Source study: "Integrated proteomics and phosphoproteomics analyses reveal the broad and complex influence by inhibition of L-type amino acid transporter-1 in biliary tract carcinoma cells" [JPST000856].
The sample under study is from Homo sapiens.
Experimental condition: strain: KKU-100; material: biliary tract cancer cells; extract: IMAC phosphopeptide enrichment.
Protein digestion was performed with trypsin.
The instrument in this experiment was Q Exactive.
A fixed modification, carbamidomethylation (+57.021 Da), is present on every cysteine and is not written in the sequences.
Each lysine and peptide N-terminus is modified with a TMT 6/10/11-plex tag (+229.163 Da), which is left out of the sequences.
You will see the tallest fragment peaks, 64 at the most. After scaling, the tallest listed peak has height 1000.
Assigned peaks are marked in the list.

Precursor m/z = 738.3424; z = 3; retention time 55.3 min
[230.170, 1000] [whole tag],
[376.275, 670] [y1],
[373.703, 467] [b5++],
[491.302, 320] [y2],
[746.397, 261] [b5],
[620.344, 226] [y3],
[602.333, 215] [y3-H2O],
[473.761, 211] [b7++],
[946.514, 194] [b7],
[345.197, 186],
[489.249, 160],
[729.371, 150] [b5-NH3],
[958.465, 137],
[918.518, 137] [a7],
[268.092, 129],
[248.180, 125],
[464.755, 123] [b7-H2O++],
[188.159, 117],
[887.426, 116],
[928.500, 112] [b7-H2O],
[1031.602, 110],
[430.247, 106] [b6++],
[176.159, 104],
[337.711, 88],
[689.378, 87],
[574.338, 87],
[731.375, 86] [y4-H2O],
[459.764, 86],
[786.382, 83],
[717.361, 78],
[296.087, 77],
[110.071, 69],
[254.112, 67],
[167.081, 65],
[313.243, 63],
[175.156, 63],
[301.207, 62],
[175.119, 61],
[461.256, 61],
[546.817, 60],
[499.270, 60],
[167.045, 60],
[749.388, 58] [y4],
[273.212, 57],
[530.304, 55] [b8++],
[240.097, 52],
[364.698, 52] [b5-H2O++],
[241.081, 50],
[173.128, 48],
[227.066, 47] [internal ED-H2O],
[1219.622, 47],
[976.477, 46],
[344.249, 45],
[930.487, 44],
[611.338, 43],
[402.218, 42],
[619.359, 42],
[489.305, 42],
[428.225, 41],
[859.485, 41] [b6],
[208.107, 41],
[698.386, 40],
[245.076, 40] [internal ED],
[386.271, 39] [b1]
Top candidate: RASSDLSIAS[+79.9663]S[+79.9663]EEDK, strong, 90%; or RASSDLS[+79.9663]IASS[+79.9663]EEDK, very weak, 5%
Formula: C79[13C]8H149N21[15N]2O39P2
Monoisotopic mass: 2212.0067 Da
Mass error: -0.6 ppm
Intensity explained: 59%
Cleavages seen: 9 of 14
Precursor neutral mass: 2212.005 Da
Residues the ladder does not order: A2-D5, A9-S11